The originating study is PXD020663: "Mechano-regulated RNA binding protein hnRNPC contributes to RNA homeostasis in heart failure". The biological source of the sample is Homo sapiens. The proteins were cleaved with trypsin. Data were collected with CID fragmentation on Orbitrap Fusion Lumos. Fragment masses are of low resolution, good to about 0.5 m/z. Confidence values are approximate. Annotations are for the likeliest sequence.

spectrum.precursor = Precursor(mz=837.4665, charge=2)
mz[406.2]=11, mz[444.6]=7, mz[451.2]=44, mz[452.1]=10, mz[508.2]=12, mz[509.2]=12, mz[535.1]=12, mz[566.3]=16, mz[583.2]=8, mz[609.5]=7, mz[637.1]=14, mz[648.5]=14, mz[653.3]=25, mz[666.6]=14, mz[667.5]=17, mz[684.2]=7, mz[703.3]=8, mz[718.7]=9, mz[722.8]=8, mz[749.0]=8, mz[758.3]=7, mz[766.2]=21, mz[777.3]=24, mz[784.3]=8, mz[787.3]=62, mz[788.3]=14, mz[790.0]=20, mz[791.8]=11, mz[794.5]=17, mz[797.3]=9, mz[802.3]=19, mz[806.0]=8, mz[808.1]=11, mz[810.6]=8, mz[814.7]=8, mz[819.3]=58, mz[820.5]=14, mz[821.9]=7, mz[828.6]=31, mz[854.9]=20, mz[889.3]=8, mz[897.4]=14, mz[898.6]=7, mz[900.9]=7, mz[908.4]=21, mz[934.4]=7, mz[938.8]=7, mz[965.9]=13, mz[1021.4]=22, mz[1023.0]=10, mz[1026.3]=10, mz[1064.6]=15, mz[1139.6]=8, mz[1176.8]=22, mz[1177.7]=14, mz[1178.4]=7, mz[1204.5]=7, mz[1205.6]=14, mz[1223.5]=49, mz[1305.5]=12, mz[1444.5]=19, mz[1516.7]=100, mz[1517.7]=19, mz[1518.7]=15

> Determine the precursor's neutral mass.
M = (m/z − 1.00728) × 2 = 1672.918 Da.

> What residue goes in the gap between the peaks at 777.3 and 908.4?
The match is methionine (M): gap 131.1, residue mass 131.0.

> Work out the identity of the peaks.
b8 at 1223.5, y1 at 451.2, parent-18(2+) at 828.6, y3 at 653.3, b4 at 777.3, b6 at 1021.4, b5 at 908.4, y2 at 566.3, b8-18 at 1205.6, y5 at 897.4, b2 at 535.1, b1 at 406.2, y1 13C at 452.1, y7 at 1139.6

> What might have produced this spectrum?
[TMTpro]-TELEMLSDK[TMTpro]
Certainty: firm, 99%
Runners-up: none found

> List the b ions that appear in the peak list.
b1, b2, b4, b5, b6 and b8.

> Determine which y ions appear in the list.
y1, y2, y3, y5 and y7.

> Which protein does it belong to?
Utrophin (UTRN, P46939), residues 2142 to 2150.